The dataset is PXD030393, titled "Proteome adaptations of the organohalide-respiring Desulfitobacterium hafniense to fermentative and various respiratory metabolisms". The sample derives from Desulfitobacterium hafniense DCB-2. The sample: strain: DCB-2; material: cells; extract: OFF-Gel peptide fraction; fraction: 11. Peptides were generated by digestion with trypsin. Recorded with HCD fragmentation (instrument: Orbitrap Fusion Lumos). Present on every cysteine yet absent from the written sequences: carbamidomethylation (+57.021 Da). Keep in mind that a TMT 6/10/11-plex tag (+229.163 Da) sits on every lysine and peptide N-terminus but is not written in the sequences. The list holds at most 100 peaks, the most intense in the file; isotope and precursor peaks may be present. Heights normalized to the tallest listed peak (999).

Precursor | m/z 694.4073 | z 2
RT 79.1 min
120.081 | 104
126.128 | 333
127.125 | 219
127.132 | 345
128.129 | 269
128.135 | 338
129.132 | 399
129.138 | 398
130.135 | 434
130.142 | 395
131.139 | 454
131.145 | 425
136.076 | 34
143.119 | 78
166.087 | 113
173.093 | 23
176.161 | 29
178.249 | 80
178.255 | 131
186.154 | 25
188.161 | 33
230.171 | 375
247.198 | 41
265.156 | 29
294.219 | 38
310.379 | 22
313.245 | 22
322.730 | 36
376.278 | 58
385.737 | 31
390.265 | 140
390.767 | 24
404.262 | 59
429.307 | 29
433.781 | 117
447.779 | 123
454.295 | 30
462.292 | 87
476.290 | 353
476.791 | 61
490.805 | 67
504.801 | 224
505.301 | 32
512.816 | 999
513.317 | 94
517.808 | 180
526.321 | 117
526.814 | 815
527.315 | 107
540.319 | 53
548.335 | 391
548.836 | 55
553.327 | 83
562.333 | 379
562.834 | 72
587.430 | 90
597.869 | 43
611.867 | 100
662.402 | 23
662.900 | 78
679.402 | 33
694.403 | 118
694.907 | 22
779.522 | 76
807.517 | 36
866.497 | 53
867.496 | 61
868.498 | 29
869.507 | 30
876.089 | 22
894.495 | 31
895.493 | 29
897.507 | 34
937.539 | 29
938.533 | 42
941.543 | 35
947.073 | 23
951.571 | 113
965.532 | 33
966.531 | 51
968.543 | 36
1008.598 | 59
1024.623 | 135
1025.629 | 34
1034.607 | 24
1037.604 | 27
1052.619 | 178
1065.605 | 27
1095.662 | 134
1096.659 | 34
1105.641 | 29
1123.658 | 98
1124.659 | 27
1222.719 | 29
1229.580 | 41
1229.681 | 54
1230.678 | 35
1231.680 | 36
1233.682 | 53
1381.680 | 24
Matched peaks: y1 +F 166.087, y2 +V 265.156, b1 +K 587.430, b3 +GY 807.517, b4++ +S 447.779, b5 +G 951.571, b5++ 476.290, b6 +T 1052.619, b6++ 526.814, b7 +A 1123.658, b7++ 562.333, b8 +V 1222.719, b8++ 611.867, b6-H2O 1034.607, b6-H2O++ 517.808, b7-H2O 1105.641, b7-H2O++ 553.327, a3 779.522, a6 1024.623, a7 1095.662, parent++ 694.403, imm(F) 120.081, imm(Y) 136.076, intact tag 230.171, tag reporter 126.128, tag reporter 127.125, tag reporter 127.132, tag reporter 128.129, tag reporter 128.135, tag reporter 129.132, tag reporter 129.138, tag reporter 130.135, tag reporter 130.142, tag reporter 131.139, tag reporter 131.145, b5++ iso1 476.791, b6++ iso1 527.315, b7++ iso1 562.834, parent++ iso1 694.907, a6 iso1 1025.629, a7 iso1 1096.659, b7 iso1 1124.659
Likeliest peptide: KGYSGTAVF
Reliability: 0.99
Could also be: -
Modified residues: only the fixed ones; Chemical formula: C59[13C]8H104N12[15N]2O17; Calculated mass: 1386.7913 Da; Share of listed intensity explained: 66%; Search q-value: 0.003